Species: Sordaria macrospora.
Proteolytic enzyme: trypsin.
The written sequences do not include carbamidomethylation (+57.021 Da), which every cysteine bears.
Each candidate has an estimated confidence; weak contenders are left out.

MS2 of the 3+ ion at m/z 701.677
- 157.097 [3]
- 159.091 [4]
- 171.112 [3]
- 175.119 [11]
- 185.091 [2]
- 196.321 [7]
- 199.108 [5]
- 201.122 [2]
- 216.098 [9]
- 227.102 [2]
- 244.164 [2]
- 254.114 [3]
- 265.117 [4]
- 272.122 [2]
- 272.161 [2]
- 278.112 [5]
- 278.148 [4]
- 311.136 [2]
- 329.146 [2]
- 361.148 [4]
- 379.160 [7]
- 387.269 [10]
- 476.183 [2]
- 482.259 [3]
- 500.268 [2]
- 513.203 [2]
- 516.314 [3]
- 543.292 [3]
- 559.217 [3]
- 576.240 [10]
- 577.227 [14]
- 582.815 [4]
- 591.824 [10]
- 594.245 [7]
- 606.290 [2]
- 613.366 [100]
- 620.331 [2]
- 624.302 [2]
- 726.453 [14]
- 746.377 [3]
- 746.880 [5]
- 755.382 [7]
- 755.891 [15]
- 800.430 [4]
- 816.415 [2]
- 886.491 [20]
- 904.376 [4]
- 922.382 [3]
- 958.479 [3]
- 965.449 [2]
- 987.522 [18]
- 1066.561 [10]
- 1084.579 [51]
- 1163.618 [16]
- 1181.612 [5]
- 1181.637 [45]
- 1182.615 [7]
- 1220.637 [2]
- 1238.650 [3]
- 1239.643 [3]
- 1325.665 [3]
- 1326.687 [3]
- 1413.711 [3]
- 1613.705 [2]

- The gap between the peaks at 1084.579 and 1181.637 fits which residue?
  Delta = 97.058; match: proline (P) (residue mass 97.053).

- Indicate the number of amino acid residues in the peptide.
  It has 20 residues.

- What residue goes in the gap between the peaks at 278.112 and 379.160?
  Gap of 101.048 observed, consistent with residue mass 101.048 for threonine (T).

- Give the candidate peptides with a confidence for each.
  {"GGYTNTPSSGPPTCLPELVR": 0.99}

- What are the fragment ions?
  157.097 (int. PS-CO); 171.112 (int. TP-CO); 175.119 (y(1)); 185.091 (int. PS); 199.108 (int. TP); 216.098 (int. TN); 227.102 (int. PE); 254.114 (int. PSS-H2O); 265.117 (int. YT); 272.122 (int. PSS); 278.112 (b(3)); 329.146 (int. PSSG); 361.148 (b(4)-H2O); 379.160 (b(4)); 387.269 (y(3)); 476.183 (b(5)-NH3); 516.314 (y(4)); 576.240 (b(6)-H2O); 577.227 (b(6)-NH3); 582.815 (y(10)-NH3(2+)); 594.245 (b(6)); 613.366 (y(5)); 726.453 (y(6)); 746.377 (y(14)-H2O(2+)); 746.880 (y(14)-NH3(2+)); 755.382 (y(14)(2+)); 886.491 (y(7)); 904.376 (b(10)-H2O); 922.382 (b(10)); 987.522 (y(8)); 1066.561 (y(9)-H2O); 1084.579 (y(9)); 1163.618 (y(10)-H2O); 1181.637 (y(10)); 1220.637 (y(11)-H2O); 1238.650 (y(11)); 1239.643 (y(11)+i); 1325.665 (y(12))

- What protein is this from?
  Uncharacterized protein (SMACR_09267, A0A8S8ZEP6), residues 408 to 427.

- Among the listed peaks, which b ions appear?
  b3, b4, b6 and b10.

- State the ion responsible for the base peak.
  For m/z 613.366, the assignment is y(5): the last 5 residues (PELVR), charge 1+.